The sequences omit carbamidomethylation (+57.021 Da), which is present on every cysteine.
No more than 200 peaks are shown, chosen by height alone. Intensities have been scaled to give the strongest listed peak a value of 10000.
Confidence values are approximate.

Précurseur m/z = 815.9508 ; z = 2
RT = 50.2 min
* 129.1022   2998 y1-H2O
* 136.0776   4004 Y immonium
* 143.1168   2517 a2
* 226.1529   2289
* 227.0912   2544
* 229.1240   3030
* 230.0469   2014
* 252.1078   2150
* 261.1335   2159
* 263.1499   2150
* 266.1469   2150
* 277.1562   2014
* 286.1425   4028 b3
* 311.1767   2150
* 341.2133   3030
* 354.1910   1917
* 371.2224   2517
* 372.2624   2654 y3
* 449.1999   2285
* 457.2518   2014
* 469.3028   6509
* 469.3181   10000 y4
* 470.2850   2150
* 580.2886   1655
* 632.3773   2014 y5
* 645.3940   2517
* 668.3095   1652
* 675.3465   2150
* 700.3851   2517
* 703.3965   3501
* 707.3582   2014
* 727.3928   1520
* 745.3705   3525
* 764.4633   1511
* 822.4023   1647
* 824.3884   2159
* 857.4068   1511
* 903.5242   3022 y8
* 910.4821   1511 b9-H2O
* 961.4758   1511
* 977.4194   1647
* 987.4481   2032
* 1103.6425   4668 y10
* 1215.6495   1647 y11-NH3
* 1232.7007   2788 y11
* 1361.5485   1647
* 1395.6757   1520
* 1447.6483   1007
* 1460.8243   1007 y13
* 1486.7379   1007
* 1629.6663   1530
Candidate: GIDLESITVAYPPKK
Probability correct: 99%
Chemical formula: C75H123N17O23 | Calculated monoisotopic mass: 1629.8978 Da | Mass error: -6.6 ppm | Share of listed intensity explained: 34% | Bond coverage: 8 of 14 | Neutral mass: 1629.887 Da

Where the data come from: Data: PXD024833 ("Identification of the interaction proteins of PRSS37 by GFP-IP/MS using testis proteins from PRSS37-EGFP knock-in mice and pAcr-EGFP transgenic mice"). Material from Mus musculus was analysed. Experimental condition: material: testis; genotype: PRSS37-EGFP knock-in heterozygous; extract: anti-GFP immunoprecipitation. The proteins were cleaved with trypsin. The instrument used was TripleTOF 5600.